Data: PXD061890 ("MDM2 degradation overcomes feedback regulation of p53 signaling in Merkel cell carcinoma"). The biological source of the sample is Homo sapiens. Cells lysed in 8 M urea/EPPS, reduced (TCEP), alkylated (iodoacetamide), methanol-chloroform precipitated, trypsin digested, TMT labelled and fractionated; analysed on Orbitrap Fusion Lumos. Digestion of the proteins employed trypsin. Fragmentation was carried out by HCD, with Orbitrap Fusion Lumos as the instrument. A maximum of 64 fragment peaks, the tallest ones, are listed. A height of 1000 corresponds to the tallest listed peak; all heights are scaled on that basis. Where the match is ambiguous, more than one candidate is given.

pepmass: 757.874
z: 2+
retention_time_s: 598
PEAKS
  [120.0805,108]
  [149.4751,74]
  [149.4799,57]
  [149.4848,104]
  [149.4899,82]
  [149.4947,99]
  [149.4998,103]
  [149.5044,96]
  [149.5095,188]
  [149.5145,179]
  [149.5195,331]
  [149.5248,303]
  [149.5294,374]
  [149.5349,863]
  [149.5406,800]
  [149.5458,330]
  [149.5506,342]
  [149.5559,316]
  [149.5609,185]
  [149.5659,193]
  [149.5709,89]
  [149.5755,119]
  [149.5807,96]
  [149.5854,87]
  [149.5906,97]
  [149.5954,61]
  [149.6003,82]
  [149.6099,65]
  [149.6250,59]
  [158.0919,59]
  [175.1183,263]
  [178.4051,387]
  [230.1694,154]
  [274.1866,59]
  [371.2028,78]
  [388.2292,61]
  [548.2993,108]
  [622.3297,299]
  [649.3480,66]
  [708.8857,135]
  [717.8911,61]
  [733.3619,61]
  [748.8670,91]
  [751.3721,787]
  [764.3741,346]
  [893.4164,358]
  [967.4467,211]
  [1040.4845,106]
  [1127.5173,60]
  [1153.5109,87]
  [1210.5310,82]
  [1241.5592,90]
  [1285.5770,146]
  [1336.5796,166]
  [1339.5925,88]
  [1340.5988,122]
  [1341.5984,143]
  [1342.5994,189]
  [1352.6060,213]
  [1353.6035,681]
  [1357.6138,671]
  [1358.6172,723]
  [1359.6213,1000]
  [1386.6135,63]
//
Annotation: y1 (175.1183) | y2 (274.1866) | y3 (388.2292) | y5 (622.3297) | y6 (751.3721) | y8 (967.4467) | y10 (1153.5109) | b3 (548.2993) | b4 (649.3480) | b5 (764.3741) | b6 (893.4164) | b7 (1040.4845) | b8 (1127.5173) | b9 (1241.5592) | y1-NH3 (158.0919) | y3-NH3 (371.2028) | y6-H2O (733.3619) | p-H2O++ (748.8670) | Imm-F (120.0805)
Leading candidate: [TMTpro]-GGETDEFSNVR - secure
Modified residues: a TMTpro tag on the N-terminus | Monoisotopic mass: 1513.7333 Da | Protein's organism: Homo sapiens | Measured neutral mass: 1513.733 Da